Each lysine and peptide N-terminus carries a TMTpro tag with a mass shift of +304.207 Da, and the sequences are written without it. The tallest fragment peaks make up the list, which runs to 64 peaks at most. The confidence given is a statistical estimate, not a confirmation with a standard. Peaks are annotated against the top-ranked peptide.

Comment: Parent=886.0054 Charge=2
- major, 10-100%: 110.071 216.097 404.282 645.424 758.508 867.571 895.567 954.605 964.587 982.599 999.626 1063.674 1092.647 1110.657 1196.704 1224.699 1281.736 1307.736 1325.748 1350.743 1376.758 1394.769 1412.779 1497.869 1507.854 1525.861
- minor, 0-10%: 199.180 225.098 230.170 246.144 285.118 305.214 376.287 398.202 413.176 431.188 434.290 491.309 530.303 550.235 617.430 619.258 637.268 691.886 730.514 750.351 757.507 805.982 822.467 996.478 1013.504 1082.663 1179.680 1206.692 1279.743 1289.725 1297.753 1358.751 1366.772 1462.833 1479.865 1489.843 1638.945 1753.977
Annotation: 246.144 = y2; 1013.504 = y9; 404.282 = b1; 645.424 = b3; 758.508 = b4; 895.567 = b5; 982.599 = b6; 1110.657 = b7; 1224.699 = b8; 1325.748 = b9; 1412.779 = b10; 1525.861 = b11; 1638.945 = b12; 996.478 = y9-NH3; 964.587 = b6-H2O; 1092.647 = b7-H2O; 1206.692 = b8-H2O; 1307.736 = b9-H2O; 1394.769 = b10-H2O; 1507.854 = b11-H2O; 376.287 = a1; 617.430 = a3; 730.514 = a4; 867.571 = a5; 954.605 = a6; 1082.663 = a7; 1196.704 = a8; 1297.753 = a9; 1497.869 = a11; 216.097 = int. SQ; 225.098 = int. HS; 431.188 = int. SQNT; 110.071 = imm. H; 305.214 = whole tag
Possible identities: {"VQLLHSQNTSLIN": 0.99}
Molecular formula: C71[13C]7H132N20[15N]2O24
Monoisotopic mass: 1769.9960 Da
Precursor mass error: +0.1 ppm
Matched intensity: 74%
Order taken from the database: Q2-L3

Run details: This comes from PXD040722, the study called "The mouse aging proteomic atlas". Species: Mus musculus. Conditions of this sample: strain: C57BL/6J; genotype: wild type; mixed in run: ages 6, 15, 24 and 30 months. Proteolytic enzyme: trypsin. Acquired on Orbitrap Fusion Lumos.